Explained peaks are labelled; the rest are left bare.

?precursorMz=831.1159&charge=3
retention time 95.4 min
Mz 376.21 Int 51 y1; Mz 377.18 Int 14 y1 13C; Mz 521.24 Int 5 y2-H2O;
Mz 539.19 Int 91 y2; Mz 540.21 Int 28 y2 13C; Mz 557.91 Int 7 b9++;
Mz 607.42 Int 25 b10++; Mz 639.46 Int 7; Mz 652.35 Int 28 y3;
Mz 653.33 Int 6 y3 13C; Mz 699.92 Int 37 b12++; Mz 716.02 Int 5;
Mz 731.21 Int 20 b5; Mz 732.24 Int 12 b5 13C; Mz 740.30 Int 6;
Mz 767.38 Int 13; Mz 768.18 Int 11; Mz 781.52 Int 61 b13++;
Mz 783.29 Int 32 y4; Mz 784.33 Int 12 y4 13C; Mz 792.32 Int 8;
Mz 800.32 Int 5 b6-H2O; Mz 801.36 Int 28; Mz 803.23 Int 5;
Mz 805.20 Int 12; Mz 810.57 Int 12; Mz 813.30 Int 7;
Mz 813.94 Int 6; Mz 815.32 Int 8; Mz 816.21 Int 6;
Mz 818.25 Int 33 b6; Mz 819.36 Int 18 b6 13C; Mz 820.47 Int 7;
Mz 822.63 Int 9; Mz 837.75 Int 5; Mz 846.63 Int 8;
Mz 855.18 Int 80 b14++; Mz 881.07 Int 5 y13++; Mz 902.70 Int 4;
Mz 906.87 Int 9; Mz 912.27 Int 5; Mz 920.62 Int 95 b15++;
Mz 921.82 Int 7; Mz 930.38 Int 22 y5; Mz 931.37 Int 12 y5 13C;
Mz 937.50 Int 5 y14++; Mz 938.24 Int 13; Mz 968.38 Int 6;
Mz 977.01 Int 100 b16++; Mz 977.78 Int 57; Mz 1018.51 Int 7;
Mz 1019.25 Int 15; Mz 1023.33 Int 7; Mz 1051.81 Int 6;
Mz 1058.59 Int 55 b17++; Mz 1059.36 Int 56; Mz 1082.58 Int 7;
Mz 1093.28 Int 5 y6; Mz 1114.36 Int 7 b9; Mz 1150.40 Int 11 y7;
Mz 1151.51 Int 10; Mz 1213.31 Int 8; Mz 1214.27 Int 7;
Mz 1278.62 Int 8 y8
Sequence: [TMT6plex]-ATSEISPAQVQGYFMLYK[TMT6plex] - 0.99
Theoretical neutral mass: 2490.3234 Da; Share of listed intensity explained: 70%; Protein's organism: Mus musculus; Precursor neutral mass: 2490.326 Da

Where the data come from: Sampled organism(s): Mus musculus. The protease here was trypsin. Fragmentation method: CID. Fragment tolerance: 0.5 m/z.